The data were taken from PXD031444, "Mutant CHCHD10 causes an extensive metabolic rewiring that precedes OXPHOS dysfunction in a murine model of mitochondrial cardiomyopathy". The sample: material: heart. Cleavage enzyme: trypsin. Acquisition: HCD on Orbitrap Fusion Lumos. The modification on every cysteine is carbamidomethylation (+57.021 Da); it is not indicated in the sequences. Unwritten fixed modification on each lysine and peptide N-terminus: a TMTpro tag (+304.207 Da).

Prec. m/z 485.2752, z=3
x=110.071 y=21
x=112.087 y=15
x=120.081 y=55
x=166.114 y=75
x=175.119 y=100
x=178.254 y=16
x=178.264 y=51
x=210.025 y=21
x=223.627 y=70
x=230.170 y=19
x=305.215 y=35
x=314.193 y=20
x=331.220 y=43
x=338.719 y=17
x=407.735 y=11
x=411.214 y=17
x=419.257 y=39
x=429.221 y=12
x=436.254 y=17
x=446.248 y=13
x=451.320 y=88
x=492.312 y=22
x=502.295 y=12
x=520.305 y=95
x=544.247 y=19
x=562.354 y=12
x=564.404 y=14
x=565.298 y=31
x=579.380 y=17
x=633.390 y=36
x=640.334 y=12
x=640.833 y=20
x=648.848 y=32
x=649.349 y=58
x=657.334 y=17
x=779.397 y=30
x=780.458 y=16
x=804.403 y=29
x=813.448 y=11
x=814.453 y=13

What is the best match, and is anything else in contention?
* NTLFIDDRR 99%

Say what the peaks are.
175.119 -> y1; 520.305 -> b2; 166.114 -> y2^2; 223.627 -> y3^2; 120.081 -> imm(F); 331.220 -> y2; 419.257 -> b1; 633.390 -> b3; 305.215 -> intact tag; 804.403 -> y6-NH3; 492.312 -> a2; 314.193 -> y2-NH3; 544.247 -> y4-NH3; 657.334 -> y5-NH3; 411.214 -> y6^2; 780.458 -> b4; 112.087 -> imm(R-NH3); 446.248 -> y3; 502.295 -> b2-H2O; 429.221 -> y3-NH3

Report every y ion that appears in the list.
y1, y2, y3 and y6.

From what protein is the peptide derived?
Acid ceramidase (Asah1, Q9WV54), residues 325 to 333.

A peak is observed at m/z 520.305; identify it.
You are looking at b2 at m/z 520.305, which corresponds to the first 2 residues (NT), charge 1+.